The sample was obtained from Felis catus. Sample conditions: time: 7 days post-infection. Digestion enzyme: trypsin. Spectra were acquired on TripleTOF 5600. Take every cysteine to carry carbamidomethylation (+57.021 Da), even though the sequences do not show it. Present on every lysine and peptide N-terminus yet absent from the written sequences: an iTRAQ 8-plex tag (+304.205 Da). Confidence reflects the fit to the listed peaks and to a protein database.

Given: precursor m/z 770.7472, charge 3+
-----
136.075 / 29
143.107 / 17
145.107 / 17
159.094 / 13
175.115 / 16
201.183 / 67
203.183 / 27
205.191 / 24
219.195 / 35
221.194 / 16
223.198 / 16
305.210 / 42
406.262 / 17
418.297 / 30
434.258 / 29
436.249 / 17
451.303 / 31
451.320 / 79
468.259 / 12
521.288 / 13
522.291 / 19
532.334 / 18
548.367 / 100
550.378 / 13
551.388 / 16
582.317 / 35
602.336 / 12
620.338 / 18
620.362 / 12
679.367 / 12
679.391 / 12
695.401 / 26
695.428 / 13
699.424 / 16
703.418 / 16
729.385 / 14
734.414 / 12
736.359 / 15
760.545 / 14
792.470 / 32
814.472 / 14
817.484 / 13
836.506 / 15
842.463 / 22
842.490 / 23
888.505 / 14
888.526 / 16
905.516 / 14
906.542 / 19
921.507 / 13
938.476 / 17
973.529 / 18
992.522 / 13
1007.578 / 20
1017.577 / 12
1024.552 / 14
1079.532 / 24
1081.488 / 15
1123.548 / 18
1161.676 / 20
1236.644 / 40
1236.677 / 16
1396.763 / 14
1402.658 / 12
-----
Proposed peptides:
1. TCLLICYTTNAFPK (90%)
Mods: only the fixed ones
Elemental formula: C90[13C]14H168N24[15N]2O28S2
Monoisotopic mass: 2309.2373 Da
Precursor mass error: -7.6 ppm
Cleavages seen: 6 of 13
Organism: Felis catus
Neutral mass: 2309.220 Da
Order not shown by the fragments: C2-L3, I5-A11
Labelled peaks:
y2	548.367
y1	451.320
tag ion	305.210
b4	792.470
imm Y	136.075
b1	406.262
y3	695.428
b3	679.367